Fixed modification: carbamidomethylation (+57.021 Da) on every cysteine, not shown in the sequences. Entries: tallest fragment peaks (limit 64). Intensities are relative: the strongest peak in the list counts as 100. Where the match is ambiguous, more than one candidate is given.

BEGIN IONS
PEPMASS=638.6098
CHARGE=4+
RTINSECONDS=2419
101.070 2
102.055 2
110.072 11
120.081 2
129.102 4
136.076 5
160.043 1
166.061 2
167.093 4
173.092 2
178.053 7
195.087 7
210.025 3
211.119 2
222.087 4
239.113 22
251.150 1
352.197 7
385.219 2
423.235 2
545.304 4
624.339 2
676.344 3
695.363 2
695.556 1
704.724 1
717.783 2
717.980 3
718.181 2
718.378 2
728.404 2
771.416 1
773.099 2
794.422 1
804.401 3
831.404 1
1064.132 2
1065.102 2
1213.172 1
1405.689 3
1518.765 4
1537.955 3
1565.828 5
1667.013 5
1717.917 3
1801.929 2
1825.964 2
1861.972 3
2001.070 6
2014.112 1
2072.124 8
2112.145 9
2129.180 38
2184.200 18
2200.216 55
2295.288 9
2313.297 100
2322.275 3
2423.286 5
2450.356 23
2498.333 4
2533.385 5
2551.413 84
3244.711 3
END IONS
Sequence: THLAPYSDELRQRLAARLEALK, good
Elemental formula: C112H187N35O33
Intensity explained: 73%
Bonds covered: 6 of 21
Source protein: Apolipoprotein A-I (APOA1, P02647)
Residues: 185-206
Species: Homo sapiens
Order taken from the database: P5-D8, L10-K22
Ion assignments: immonium Q (101.070), immonium E (102.055), immonium H (110.072), y1-H2O (129.102), immonium Y (136.076), a2 (211.119), b2 (239.113), int. HL (251.150), b3 (352.197), b4 (423.235), y18++ (1065.102), y13 (1537.955), y14 (1667.013), y17-H2O (2014.112), y18-NH3 (2112.145), y18 (2129.180), y19 (2200.216), y20-H2O (2295.288), y20 (2313.297), y21 (2450.356), parent (2551.413)

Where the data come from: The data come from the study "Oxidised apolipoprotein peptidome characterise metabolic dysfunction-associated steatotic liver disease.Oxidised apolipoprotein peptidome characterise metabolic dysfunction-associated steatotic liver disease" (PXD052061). Sampled organism(s): Homo sapiens. The analysis was done without digesting the sample with a protease. Acquired on Q Exactive.